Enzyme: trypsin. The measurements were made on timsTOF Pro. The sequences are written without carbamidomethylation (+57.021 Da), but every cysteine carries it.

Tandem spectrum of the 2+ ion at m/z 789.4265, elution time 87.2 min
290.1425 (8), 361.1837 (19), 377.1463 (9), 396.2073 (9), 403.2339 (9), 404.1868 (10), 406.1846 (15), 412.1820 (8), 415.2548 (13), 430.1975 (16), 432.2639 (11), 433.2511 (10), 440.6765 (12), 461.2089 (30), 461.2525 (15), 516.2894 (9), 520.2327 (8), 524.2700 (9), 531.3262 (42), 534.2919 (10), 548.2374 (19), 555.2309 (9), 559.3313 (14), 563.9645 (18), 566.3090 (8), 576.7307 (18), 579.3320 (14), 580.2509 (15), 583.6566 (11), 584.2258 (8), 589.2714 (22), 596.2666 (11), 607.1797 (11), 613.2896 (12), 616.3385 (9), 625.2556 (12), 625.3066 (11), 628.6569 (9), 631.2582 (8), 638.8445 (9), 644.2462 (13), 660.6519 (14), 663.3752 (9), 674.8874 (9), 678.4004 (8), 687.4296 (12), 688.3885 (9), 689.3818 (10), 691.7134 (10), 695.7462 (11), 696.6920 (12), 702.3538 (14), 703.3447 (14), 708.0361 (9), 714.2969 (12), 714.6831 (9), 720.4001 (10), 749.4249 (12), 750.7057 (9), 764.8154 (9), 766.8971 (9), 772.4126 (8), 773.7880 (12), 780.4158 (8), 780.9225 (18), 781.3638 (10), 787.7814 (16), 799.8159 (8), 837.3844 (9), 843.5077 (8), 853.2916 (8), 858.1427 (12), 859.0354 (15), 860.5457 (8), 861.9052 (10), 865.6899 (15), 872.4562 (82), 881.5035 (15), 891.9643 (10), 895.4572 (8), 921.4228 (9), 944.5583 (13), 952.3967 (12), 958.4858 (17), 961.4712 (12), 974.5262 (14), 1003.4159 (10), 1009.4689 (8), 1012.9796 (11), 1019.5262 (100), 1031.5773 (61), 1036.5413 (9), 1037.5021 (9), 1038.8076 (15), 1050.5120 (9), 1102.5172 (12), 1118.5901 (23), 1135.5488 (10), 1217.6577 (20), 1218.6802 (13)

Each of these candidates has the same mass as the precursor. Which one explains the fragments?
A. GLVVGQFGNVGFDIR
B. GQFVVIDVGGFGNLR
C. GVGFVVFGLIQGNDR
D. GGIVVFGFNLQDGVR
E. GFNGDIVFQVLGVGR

(C)
b and y ions matched: 2 for A, 0 for B, 11 for C, 0 for D and 1 for E.

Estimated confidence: confident
Annotation:
1019.5262,y9
872.4562,y8
531.3262,a6
461.2089,y4
1118.5901,y10
589.2714,y5
1217.6577,y11
361.1837,b4
780.9225,parent-17^2
702.3538,y6
559.3313,b6
404.1868,y3
403.2339,VGFV internal
688.3885,b7-18
780.4158,parent-18^2
290.1425,y2